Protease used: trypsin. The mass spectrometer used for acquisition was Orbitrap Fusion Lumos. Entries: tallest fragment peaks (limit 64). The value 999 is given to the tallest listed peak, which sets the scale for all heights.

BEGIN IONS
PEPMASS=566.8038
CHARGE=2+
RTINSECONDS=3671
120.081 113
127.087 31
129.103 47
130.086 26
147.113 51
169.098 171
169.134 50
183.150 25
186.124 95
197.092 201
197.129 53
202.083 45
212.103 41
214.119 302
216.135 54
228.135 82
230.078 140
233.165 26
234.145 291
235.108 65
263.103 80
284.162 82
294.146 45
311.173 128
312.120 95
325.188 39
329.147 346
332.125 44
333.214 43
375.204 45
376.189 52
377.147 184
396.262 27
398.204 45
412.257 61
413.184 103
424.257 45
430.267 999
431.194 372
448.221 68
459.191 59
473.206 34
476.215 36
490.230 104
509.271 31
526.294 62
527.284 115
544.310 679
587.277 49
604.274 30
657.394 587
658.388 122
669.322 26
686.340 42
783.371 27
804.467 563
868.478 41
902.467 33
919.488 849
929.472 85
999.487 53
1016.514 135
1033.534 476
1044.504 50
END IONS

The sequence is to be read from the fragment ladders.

The 2+ precursor at m/z 566.8038 corresponds to a neutral mass of 1131.593 Da.

In the y series, reading runs from the C-terminus and begins at water plus a proton (19.018):
y1 147.113: +128.095 = K
y2 234.145: +87.032 = S
y3 333.214: +99.069 = V
y4 430.267: +97.053 = P
y5 544.310: +114.043 = N
y6 657.394: +113.084 = L/I
y7 804.467: +147.073 = F
y8 919.488: +115.021 = D
y9 1033.534: +114.046 = N
Gap from the last y ion to MH+: 99.07 = V

For the b series, read from the N-terminus and start from a proton (1.007):
b2 214.119: +213.112 = a gap that may be G + R, or N + V (this step gives no order)
b3 329.147: +115.028 = D
b4 476.215: +147.068 = F

VNDFINPVSK matches; calculated mass 1131.592 Da. Note that the steps do not separate L from I.

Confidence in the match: very high, 99%
Fragment matches:
mz,ion
430.267,y4
919.488,y8
544.310,y5
657.394,y6
804.467,y7
1033.534,y9
329.147,b3
214.119,b2
234.145,y2
197.092,b2-NH3
377.147,int. NDF
230.078,int. ND
1016.514,y9-NH3
311.173,int. NPV
527.284,y5-NH3
120.081,imm. F
490.230,int. NDFI
312.120,b3-NH3
186.124,a2
284.162,int. PVS
228.135,int. IN
263.103,int. DF
448.221,a4
235.108,int. DF-CO
526.294,y5-H2O
412.257,y4-H2O
459.191,b4-NH3
216.135,y2-H2O
197.129,int. PV
376.189,int. DFI
147.113,y1
169.134,int. PV-CO
129.103,y1-H2O
202.083,int. ND-CO
375.204,int. FIN
398.204,int. NPVS
424.257,int. INPV
333.214,y3
212.103,int. NP
325.188,int. INP
476.215,b4
902.467,y8-NH3
783.371,b7-NH3
130.086,y1-NH3